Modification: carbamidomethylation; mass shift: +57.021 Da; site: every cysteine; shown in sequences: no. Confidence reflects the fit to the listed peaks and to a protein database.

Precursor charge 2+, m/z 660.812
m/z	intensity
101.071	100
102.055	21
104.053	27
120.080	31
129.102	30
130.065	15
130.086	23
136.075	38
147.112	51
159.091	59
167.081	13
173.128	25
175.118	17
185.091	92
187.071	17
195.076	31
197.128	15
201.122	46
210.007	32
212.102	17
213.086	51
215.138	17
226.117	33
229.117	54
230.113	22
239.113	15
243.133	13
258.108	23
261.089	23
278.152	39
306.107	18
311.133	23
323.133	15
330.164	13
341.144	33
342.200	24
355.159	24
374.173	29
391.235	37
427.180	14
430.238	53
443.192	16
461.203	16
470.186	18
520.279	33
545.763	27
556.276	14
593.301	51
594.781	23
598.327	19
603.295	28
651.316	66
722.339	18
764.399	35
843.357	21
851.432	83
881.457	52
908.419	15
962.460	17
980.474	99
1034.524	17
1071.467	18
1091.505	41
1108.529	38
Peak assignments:
147.112	y1 +K
278.152	y2 +M
391.235	y3 +L
520.279	y4 +E
651.316	y5 +M
764.399	y6 +I
851.432	y7 +S
980.474	y8 +E
1108.529	y9 +Q
603.295	y10^2 +P
213.086	b2 +DP
341.144	b3 +Q
470.186	b4 +E
129.102	y1-H2O
130.086	y1-NH3
962.460	y8-H2O
1091.505	y9-NH3
545.763	y9-H2O^2
594.781	y10-NH3^2
195.076	b2-H2O
323.133	b3-H2O
185.091	a2
173.128	SI-CO internal
201.122	SI internal
215.138	EL-CO internal
226.117	PQ internal
230.113	QE-CO internal
243.133	EL internal
258.108	QE internal
261.089	ME internal
330.164	ESI internal
355.159	PQE internal
374.173	IME internal
461.203	ESIM internal
101.071	Imm-Q
102.055	Imm-E
104.053	Imm-M
Interpretation: DPQESIMELMK [0.99]
PTMs: none | Share of listed intensity explained: 66% | From protein: Calcyclin-binding protein (LOC116299389, A0A6P8I7D9) | Residues the ladder does not order: none
Probable second peptide in the scan: THGFDGLDLDWEYPGTR, 3+, precursor 660.30. Ions: y1 175.118, b2 239.113, y4 430.238, y5 593.301, y6 722.339, b8 843.357, y7 908.419, b10 1071.467

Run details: The origin of the sample is Actinia fragacea. The sample: extract: SDT buffer protein extract, trypsin digest. Proteins were subjected to digestion with trypsin. Acquired on Q Exactive HF.